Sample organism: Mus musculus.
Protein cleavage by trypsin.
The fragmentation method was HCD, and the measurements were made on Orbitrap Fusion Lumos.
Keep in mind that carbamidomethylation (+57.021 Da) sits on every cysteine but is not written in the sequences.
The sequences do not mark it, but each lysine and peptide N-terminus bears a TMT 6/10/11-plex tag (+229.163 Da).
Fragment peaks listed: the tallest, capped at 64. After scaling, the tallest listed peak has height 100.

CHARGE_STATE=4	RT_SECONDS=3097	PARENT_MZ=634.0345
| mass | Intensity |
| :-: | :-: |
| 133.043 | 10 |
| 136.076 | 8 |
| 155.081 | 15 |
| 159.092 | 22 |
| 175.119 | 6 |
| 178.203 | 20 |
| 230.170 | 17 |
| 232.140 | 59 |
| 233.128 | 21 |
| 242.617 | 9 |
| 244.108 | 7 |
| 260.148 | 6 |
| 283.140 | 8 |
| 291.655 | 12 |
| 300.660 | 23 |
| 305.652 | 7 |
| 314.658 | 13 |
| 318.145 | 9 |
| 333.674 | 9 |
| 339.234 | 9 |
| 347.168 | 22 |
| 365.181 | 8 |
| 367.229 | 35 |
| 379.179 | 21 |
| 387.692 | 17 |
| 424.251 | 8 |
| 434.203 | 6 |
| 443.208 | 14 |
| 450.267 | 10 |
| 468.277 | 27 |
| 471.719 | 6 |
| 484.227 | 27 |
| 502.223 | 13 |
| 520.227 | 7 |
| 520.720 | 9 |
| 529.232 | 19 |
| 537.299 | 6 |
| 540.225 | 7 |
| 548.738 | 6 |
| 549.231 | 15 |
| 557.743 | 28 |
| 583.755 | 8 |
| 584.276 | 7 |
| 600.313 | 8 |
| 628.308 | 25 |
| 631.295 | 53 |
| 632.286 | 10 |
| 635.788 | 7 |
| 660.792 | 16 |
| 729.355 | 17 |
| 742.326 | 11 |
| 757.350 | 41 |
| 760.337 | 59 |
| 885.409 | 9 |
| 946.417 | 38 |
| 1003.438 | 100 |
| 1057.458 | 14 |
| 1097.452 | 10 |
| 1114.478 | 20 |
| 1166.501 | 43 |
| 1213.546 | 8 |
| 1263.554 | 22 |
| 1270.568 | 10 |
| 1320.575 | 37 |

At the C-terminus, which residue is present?
That is arginine (R).

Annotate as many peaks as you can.
175.119 -> y(1) +R, 232.140 -> y(2) +G, 347.168 -> y(3) +D, 484.227 -> y(4) +H, 242.617 -> y(4)^2+, 631.295 -> y(5) +F, 760.337 -> y(6) +E, 946.417 -> y(7) +W, 1003.438 -> y(8) +G, 502.223 -> y(8)^2+, 1166.501 -> y(9) +Y, 583.755 -> y(9)^2+, 1263.554 -> y(10) +P, 632.286 -> y(10)^2+, 1320.575 -> y(11) +G, 660.792 -> y(11)^2+, 367.229 -> b(1) +H, 468.277 -> b(2) +T, 628.308 -> b(3) +C, 314.658 -> b(3)^2+, 757.350 -> b(4) +E, 379.179 -> b(4)^2+, 885.409 -> b(5) +Q, 443.208 -> b(5)^2+, 471.719 -> b(6)^2+ +G, 1057.458 -> b(7) +D, 529.232 -> b(7)^2+, 1114.478 -> b(8) +G, 557.743 -> b(8)^2+, 1213.546 -> b(9) +V, 1270.568 -> b(10) +G, 635.788 -> b(10)^2+, 742.326 -> y(6)-H2O, 450.267 -> b(2)-H2O, 305.652 -> b(3)-H2O^2+, 434.203 -> b(5)-H2O^2+, 520.227 -> b(7)-H2O^2+, 520.720 -> b(7)-NH3^2+, 1097.452 -> b(8)-NH3, 548.738 -> b(8)-H2O^2+, 549.231 -> b(8)-NH3^2+, 339.234 -> a(1), 600.313 -> a(3), 729.355 -> a(4), 155.081 -> internal GP, 244.108 -> internal GW, 318.145 -> internal GPY, 133.043 -> C(cam) immonium, 136.076 -> Y immonium, 159.092 -> W immonium, 230.170 -> intact tag

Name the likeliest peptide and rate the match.
1. HTCEQGDGVGPYGWEFHDGR 99%

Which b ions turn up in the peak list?
b1, b2, b3, b4, b5, b6, b7, b8, b9 and b10.

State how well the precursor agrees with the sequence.
Using the theoretical m/z of 634.0343, one obtains an error of +0.4 ppm.

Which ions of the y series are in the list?
y1, y2, y3, y4, y5, y6, y7, y8, y9, y10 and y11.